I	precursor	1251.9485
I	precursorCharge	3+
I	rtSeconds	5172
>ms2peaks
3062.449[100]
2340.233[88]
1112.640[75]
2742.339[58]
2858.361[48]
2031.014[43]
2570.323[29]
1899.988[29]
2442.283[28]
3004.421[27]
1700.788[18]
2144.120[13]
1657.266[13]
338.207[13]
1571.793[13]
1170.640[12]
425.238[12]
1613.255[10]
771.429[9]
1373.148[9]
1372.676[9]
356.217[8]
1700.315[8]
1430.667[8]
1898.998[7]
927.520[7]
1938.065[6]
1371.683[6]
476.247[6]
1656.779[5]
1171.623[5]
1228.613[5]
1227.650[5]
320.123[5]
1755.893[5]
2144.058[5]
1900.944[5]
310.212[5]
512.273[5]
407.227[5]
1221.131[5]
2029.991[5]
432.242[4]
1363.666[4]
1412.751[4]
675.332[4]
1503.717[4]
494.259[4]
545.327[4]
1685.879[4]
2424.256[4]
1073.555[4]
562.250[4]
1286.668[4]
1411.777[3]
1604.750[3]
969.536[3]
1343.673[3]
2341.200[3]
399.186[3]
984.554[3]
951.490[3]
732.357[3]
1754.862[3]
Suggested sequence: ELLSSYGFDGDETPVIMGSALC(+57.02)ALDGKRPEIGVEK (prob. 0.99)
Modifications: carbamidomethylation on C22 | Chemical formula: C163H261N41O56S2 | Mass error: -1.1 ppm | Bond coverage: 17 of 34 | Source protein: Elongation factor Tu (SMACR_02588, A0A8S8ZRP3) | Protein positions: 244-278 | Species: Sordaria macrospora | Precursor neutral mass: 3752.824 Da
Marked peaks: {"432.24": "y4", "545.33": "y5", "771.43": "y7", "927.52": "y8", "1112.64": "y10", "1227.65": "y11", "1411.78": "y13", "1571.79": "y14", "1899.99": "y18", "2031.01": "y19", "2144.12": "y20", "2340.23": "y22", "1170.64": "y22++", "1221.13": "y23++", "2570.32": "y24", "2742.34": "y26", "1371.68": "y26++", "3004.42": "y28", "356.22": "b3", "2424.26": "y23-NH3", "338.21": "b3-H2O", "425.24": "b4-H2O", "512.27": "b5-H2O", "675.33": "b6-H2O", "732.36": "b7-H2O", "3062.45": "b29-H2O", "310.21": "int PVI", "320.12": "int GFD"}

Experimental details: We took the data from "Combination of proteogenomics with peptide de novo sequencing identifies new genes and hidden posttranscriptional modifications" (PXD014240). The sample under study is from Sordaria macrospora. Sample details: strain: R19027 (wild type); genotype: wild type; genome: PRJNA391581; material: mycelium; time: 7 days; medium: BMM liquid medium; method: trypsin digestion, pH 8. Cleaved with trypsin.